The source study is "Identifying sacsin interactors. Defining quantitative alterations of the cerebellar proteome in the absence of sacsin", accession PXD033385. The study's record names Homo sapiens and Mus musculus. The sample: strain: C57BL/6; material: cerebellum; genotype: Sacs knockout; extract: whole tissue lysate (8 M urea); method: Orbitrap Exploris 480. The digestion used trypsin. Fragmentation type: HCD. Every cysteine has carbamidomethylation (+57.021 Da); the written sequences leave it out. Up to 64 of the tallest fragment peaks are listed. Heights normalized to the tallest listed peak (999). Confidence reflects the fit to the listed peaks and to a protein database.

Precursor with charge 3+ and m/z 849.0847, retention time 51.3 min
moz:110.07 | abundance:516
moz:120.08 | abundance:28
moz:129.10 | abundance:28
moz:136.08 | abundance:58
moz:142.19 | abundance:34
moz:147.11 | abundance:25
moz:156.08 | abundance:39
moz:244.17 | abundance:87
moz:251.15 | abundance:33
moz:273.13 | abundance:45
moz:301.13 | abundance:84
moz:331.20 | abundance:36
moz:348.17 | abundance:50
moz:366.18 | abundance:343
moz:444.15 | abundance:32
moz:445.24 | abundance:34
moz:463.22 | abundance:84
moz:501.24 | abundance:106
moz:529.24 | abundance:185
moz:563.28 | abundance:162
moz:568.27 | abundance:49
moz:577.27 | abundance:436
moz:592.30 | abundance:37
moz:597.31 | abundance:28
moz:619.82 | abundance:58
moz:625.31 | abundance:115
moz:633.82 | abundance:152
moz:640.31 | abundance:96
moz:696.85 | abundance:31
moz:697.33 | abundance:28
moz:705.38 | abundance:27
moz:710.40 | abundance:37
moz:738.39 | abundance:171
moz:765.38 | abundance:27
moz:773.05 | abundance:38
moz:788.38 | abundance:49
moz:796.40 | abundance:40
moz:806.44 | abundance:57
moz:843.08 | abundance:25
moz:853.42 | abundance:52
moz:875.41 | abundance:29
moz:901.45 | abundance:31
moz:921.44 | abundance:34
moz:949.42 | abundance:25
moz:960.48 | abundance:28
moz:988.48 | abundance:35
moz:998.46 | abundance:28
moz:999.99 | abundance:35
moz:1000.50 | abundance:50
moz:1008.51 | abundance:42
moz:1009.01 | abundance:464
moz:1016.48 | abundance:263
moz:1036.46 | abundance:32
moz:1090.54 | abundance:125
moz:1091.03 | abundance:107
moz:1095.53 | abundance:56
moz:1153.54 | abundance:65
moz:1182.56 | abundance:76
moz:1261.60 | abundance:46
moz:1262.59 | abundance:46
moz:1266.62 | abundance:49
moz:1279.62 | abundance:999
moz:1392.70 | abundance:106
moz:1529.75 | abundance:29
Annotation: 147.11 = y1, 244.17 = y2, 331.20 = y3, 445.24 = y4, 592.30 = y5, 705.38 = y6, 806.44 = y7, 1095.53 = y10, 1182.56 = y11, 1279.62 = y12, 640.31 = y12 2+, 1392.70 = y13, 696.85 = y13 2+, 1529.75 = y14, 765.38 = y14 2+, 960.48 = y18 2+, 1009.01 = y19 2+, 1090.54 = y20 2+, 773.05 = y21 3+, 366.18 = b3, 529.24 = b4, 697.33 = b6, 796.40 = b7, 853.42 = b8, 1016.48 = b9, 1153.54 = b10, 577.27 = b10 2+, 1266.62 = b11, 633.82 = b11 2+, 129.10 = y1-H2O, 1261.60 = y12-H2O, 1262.59 = y12-NH3, 999.99 = y19-H2O 2+, 1000.50 = y19-NH3 2+, 348.17 = b3-H2O, 998.46 = b9-H2O, 568.27 = b10-H2O 2+, 501.24 = a4, 988.48 = a9, 843.08 = precursor-H2O 3+, 251.15 = internal-HL, 273.13 = internal-HY-CO, 301.13 = internal-HY, 625.31 = internal-PAVGYH, 110.07 = imm H, 120.08 = imm F, 136.08 = imm Y
Peptide matches:
1. LDHYPAVGYHLPSSSDTLFNSPK	firm
Modified residues: none
Chemical formula: C116H169N29O36
Matched intensity: 84%
Protein: Contactin-associated protein-like 2 (Cntnap2, Q9CPW0)
Organism: Mus musculus
Observed mass: 2544.232 Da